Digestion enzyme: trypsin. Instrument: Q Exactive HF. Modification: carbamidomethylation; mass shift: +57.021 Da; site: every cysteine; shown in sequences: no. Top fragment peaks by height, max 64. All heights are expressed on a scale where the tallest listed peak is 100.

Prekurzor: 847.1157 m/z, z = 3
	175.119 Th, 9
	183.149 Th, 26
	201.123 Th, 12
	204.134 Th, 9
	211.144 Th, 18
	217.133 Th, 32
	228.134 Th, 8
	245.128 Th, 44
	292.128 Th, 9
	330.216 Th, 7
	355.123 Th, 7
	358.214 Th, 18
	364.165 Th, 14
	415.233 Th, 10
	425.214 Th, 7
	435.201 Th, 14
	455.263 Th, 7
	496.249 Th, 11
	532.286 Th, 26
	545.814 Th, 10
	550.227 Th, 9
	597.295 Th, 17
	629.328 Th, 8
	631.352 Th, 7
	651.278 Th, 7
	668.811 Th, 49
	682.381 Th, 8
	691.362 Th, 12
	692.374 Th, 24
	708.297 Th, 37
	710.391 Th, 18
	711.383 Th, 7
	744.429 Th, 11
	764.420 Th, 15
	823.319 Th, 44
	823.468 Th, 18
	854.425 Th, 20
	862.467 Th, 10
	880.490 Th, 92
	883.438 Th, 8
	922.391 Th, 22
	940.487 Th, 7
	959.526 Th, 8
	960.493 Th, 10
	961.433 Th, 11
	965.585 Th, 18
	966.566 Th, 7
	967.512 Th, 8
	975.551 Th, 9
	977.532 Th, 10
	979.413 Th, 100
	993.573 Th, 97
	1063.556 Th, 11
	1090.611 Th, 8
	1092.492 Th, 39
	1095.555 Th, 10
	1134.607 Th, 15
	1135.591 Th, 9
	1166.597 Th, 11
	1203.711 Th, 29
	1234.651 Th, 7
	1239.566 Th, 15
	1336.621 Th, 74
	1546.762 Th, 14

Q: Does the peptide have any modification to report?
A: The answer is no.

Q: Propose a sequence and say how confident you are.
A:
1. TSVHATILGIPLPFIGVDGTDACGK | 99%

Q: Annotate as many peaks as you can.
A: 204.134 = y2 +GK, 364.165 = y3 +C, 435.201 = y4 +A, 550.227 = y5 +D, 651.278 = y6 +T, 708.297 = y7 +G, 823.319 = y8 +D, 922.391 = y9 +V, 979.413 = y10 +G, 1092.492 = y11 +I, 1239.566 = y12 +F, 1336.621 = y13 +P, 668.811 = y13²⁺, 1546.762 = y15 +PL, 425.214 = b4, 496.249 = b5 +A, 597.295 = b6 +T, 710.391 = b7 +I, 823.468 = b8 +L, 880.490 = b9 +G, 993.573 = b10 +I, 1090.611 = b11 +P, 545.814 = b11²⁺, 1203.711 = b12 +L, 692.374 = b7-H2O, 862.467 = b9-H2O, 975.551 = b10-H2O, 183.149 = int IP-CO, 211.144 = int IP, 217.133 = int PF-CO, 245.128 = int PF, 358.214 = int LPF, 415.233 = int PFIG, 455.263 = int PLPF, 629.328 = int PFIGVD
Probably co-isolated: VTLPLTVEEYQVAQLYSVAEASK (3+, m/z 846.78): 201.123 = b2, 691.362 = y7, 854.425 = y8, 967.512 = y9, 1166.597 = y11